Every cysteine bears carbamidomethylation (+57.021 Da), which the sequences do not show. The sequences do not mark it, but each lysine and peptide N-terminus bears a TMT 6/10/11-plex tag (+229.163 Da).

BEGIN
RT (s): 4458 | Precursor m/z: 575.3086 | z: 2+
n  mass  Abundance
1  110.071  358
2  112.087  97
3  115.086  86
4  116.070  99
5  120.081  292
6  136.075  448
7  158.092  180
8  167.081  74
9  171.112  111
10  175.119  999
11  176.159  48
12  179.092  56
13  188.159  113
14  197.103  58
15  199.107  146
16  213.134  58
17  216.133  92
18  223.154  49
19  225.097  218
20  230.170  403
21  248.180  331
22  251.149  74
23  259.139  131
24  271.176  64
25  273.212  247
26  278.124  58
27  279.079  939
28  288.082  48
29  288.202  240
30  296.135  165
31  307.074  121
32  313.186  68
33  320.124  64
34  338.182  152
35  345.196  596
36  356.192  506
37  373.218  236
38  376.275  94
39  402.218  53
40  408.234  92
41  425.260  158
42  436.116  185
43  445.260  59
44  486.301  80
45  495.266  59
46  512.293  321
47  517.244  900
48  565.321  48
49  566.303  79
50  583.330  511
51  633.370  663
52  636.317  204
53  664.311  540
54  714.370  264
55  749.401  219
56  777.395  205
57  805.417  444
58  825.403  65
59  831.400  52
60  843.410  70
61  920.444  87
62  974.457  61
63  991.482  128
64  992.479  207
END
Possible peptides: {"N[Deamidated]GDFLPTR": "very strong, 99%"}
Modified residues: deamidation on N1 | Precursor mass error: -0.2 ppm | Share of listed intensity explained: 52% | Backbone bonds with an ion: 6 of 7 | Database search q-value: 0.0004 | Neutral mass: 1148.603 Da | Order not shown by the fragments: P6-T7
Peak annotations: 112.087 = Imm-R-NH3, 120.081 = Imm-F, 158.092 = y1-NH3, 171.112 = internal PT-CO, 175.119 = y1, 199.107 = internal PT, 230.170 = cleaved tag, 259.139 = y2-NH3, 320.124 = internal GDF, 345.196 = b1, 356.192 = y3-NH3, 373.218 = y3, 402.218 = b2, 486.301 = y4, 517.244 = b3, 566.303 = parent-H2O++, 633.370 = y5, 636.317 = a4, 664.311 = b4, 749.401 = a5, 777.395 = b5, 805.417 = y7

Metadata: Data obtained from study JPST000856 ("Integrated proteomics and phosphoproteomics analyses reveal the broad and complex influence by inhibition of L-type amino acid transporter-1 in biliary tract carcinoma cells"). The specimen is from Homo sapiens. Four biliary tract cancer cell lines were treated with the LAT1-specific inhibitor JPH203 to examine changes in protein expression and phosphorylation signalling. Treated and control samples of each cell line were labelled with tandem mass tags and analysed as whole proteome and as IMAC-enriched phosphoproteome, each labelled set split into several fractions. Experimental condition: strain: KKU-213; material: biliary tract cancer cells; extract: whole proteome. Protease used: trypsin. The measurements were made on Q Exactive.